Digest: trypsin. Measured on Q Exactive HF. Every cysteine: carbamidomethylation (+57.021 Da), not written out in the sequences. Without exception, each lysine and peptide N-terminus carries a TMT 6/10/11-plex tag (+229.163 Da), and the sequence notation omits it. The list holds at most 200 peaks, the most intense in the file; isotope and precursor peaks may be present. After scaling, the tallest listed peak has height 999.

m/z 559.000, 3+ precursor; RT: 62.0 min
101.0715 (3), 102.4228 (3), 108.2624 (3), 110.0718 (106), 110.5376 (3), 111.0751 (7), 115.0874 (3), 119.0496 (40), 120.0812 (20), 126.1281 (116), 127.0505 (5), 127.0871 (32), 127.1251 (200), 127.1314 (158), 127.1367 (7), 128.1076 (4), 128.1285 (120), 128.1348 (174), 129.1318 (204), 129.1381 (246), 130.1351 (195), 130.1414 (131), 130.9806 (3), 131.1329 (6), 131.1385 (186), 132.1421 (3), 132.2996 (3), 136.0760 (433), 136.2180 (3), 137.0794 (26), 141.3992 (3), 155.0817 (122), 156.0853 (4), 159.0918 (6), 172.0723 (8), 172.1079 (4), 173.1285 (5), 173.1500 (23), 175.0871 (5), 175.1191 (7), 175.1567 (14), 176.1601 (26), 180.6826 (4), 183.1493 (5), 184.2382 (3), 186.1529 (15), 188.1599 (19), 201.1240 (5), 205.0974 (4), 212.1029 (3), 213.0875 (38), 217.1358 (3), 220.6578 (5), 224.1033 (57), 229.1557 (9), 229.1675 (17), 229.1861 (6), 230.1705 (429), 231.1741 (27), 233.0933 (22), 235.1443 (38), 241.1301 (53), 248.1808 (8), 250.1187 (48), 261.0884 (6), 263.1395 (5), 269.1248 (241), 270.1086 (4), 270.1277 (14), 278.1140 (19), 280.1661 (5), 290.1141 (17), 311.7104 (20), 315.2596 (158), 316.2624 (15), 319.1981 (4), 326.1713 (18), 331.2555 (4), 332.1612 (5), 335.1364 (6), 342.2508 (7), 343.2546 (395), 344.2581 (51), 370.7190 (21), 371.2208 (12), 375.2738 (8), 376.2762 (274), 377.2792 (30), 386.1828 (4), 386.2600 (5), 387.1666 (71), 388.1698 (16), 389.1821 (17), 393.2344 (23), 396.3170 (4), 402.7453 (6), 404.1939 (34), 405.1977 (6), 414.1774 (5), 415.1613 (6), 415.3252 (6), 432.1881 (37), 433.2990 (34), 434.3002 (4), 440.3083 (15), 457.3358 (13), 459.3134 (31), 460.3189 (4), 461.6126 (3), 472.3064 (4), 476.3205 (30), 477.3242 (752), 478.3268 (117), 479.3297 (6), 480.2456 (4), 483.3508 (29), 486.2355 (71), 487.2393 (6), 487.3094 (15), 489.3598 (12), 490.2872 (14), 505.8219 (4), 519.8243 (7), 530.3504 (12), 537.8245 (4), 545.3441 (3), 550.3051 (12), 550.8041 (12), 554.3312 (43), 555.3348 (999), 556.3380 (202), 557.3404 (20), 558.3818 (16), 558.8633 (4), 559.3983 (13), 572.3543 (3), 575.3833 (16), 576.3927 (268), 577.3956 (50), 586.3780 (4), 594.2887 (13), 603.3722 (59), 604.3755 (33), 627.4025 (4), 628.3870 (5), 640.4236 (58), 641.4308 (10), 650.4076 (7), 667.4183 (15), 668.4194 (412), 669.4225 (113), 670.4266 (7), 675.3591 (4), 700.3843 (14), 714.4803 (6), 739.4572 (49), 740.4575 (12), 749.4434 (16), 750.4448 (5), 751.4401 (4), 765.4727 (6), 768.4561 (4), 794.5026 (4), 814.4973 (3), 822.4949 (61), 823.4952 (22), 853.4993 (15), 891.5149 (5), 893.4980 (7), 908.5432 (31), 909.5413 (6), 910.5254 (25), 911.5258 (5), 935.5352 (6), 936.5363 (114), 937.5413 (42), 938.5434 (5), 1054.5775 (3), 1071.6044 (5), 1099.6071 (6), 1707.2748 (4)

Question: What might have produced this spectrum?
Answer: LPDLPGNYVTK (prob. 99%)

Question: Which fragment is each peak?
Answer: 555.33 -> b3, 477.32 -> y2, 136.08 -> immonium Y, 230.17 -> tag ion, 668.42 -> b4, 343.25 -> b1, 376.28 -> y1, 576.39 -> y3, 129.14 -> reporter ion, 269.12 -> internal PGN, 129.13 -> reporter ion, 556.34 -> b3 M+1, 127.13 -> reporter ion, 130.14 -> reporter ion, 131.14 -> reporter ion, 128.13 -> reporter ion, 315.26 -> a1, 127.13 -> reporter ion, 130.14 -> reporter ion, 155.08 -> internal PG, 128.13 -> reporter ion, 478.33 -> y2 M+1, 126.13 -> reporter ion, 936.54 -> b7, 669.42 -> b4 M+1, 822.49 -> b6, 640.42 -> a4, 344.26 -> b1 M+1, 577.40 -> y3 M+1, 739.46 -> y4, 250.12 -> internal NY-CO, 937.54 -> b7 M+1, 213.09 -> internal PD, 235.14 -> internal YV-CO, 432.19 -> internal PGNY, 127.09 -> internal PG-CO, 908.54 -> a7, 459.31 -> y2-H2O, 377.28 -> y1 M+1, 231.17 -> tag ion M+1, 137.08 -> immonium Y M+1, 910.53 -> y6, 823.50 -> b6 M+1, 557.34 -> b3 M+2, 278.11 -> internal NY, 326.17 -> internal PDL, 558.38 -> y3-H2O, 316.26 -> a1 M+1, 440.31 -> b2, 853.50 -> y5, 270.13 -> internal PGN M+1, 594.29 -> internal PDLPGN, 740.46 -> y4 M+1, 641.43 -> a4 M+1, 172.07 -> internal GN, 650.41 -> b4-H2O, 670.43 -> b4 M+2, 893.50 -> y6-NH3, 127.14 -> reporter ion, 1099.61 -> b8, 479.33 -> y2 M+2, 131.13 -> reporter ion, 909.54 -> a7 M+1, 335.14 -> internal GNY, 765.47 -> b5, 201.12 -> internal VT, 1071.60 -> a8, 911.53 -> y6 M+1, 263.14 -> internal YV, 173.13 -> internal VT-CO, 938.54 -> b7 M+2, 794.50 -> a6, 460.32 -> y2-H2O M+1, 480.25 -> internal PDLPG, 156.09 -> internal PG M+1, 132.14 -> reporter ion M+1

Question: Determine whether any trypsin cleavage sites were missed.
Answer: It has none.

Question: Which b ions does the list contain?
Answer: b1, b2, b3, b4, b5, b6, b7 and b8.

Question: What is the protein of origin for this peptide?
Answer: Pregnancy zone protein (Pzp, Q61838), residues 1323 to 1333.

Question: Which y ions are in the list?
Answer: y1, y2, y3, y4, y5 and y6.